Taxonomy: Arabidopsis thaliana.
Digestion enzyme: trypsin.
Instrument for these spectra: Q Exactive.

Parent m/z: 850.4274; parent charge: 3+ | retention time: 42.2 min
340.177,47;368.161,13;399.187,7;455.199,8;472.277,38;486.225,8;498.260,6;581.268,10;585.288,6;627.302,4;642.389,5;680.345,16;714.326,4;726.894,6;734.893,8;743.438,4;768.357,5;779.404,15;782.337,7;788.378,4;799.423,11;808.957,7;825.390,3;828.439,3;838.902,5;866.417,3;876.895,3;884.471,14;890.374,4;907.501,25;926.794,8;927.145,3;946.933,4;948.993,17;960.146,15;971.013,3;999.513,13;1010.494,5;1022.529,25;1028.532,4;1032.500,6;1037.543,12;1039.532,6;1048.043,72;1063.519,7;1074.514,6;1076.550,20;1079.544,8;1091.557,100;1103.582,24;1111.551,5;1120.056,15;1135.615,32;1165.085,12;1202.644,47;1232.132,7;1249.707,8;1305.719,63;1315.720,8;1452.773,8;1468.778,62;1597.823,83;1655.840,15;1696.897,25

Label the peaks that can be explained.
{"y4": 581.268, "y5 +V": 680.345, "y6 +V": 779.404, "y7 +K": 907.501, "y8 +D": 1022.529, "y9 +I": 1135.615, "y11 +GI": 1305.719, "y12 +Y": 1468.778, "y12^2": 734.893, "y13 +E": 1597.823, "y13^2": 799.423, "y14 +V": 1696.897, "y15^2 +A": 884.471, "y16^2 +E": 948.993, "y17^2 +T": 999.513, "y18^2 +P": 1048.043, "y19^2 +S": 1091.557, "y20^2 +F": 1165.085, "b2 +[Carbamidomethyl]-YF": 368.161, "b3 +S": 455.199, "b6 +PTE": 782.337, "y18-17^2": 1039.532, "internal-PTEA": 399.187, "internal-PTEAV": 498.260, "internal-PTEAVE": 627.302}

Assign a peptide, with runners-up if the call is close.
[Carbamidomethyl]-YFSPTEAVEYGIIDKVVYNER (85%); else other (15%)

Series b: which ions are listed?
b2, b3 and b6.

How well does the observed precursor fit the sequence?
Compared with the calculated m/z (850.4235), the error amounts to +4.6 ppm.

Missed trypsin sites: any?
1, after K15.